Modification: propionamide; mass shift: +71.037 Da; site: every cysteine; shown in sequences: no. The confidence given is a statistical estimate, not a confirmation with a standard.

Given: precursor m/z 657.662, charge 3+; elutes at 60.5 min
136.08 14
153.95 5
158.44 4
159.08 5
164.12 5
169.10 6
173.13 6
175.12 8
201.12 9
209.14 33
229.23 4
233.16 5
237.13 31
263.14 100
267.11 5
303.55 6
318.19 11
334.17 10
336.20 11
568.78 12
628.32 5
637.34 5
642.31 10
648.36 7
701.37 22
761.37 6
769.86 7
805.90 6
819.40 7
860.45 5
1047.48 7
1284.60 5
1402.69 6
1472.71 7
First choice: HVVFTAETHNFPTGVAPF - 0.90
Chemical formula: C93H131N23O25; Cleavages seen: 7 of 17; Species: Bos taurus; Precursor neutral mass: 1969.964 Da; Peptide ends: one end was not made by the enzyme
Identified fragments: 263.14 -> y2; 209.14 -> a2; 237.13 -> b2; 568.78 -> b10^2+; 318.19 -> b3-18; 336.20 -> b3; 334.17 -> y3; 642.31 -> b11^2+; 819.40 -> b15^2+; 769.86 -> b14^2+; 761.37 -> b14-17^2+; 169.10 -> int(AP); 637.34 -> b6-18; 159.08 -> int(TG)

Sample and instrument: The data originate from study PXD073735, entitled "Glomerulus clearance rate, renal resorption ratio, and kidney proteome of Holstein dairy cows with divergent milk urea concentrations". The sample analysed here came from Bos taurus. Experimental condition: strain: German Holstein; material: kidney cortex and medulla; medium: total mixed ration, 15% crude protein. Cleaved with trypsin. Which instrument? Q Exactive HF.